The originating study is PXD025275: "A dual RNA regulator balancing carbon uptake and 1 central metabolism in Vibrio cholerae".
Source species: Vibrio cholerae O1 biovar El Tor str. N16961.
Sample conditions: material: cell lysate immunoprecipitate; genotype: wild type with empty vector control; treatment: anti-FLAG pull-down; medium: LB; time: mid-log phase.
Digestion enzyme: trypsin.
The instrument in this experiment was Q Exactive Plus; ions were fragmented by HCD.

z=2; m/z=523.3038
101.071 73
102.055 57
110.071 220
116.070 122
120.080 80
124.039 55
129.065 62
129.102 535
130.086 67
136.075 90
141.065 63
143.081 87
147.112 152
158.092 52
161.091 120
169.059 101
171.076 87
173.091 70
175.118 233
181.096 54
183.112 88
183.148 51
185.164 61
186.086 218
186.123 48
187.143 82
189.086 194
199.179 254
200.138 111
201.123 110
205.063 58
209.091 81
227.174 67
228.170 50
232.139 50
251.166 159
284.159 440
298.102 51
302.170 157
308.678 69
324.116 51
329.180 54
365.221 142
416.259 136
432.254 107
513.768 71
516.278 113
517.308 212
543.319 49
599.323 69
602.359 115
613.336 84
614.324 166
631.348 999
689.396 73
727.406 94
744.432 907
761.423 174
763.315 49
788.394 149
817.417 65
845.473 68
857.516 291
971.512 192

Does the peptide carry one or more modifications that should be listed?
No modifications to list.

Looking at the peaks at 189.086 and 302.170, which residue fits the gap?
Taking the difference yields 113.084, in agreement with leucine or isoleucine (L/I), residue mass 113.084.

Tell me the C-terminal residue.
Residue: arginine (R).

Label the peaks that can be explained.
175.118 y1 +R | 232.139 y2 +G | 416.259 y4 +LA | 517.308 y5 +T | 631.348 y6 +N | 744.432 y7 +I | 857.516 y8 +I | 189.086 b2 +ST | 302.170 b3 +I | 158.092 y1-NH3 | 613.336 y6-H2O | 614.324 y6-NH3 | 727.406 y7-NH3 | 171.076 b2-H2O | 284.159 b3-H2O | 161.091 a2 | 101.071 int AG-CO | 129.065 int AG | 199.179 int II-CO | 227.174 int II | 329.180 int INT

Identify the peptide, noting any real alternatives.
STIINTLAGR
Match confidence: 99%
Competing matches: none

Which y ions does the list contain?
y1, y2, y4, y5, y6, y7 and y8.

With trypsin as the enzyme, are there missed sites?
Zero.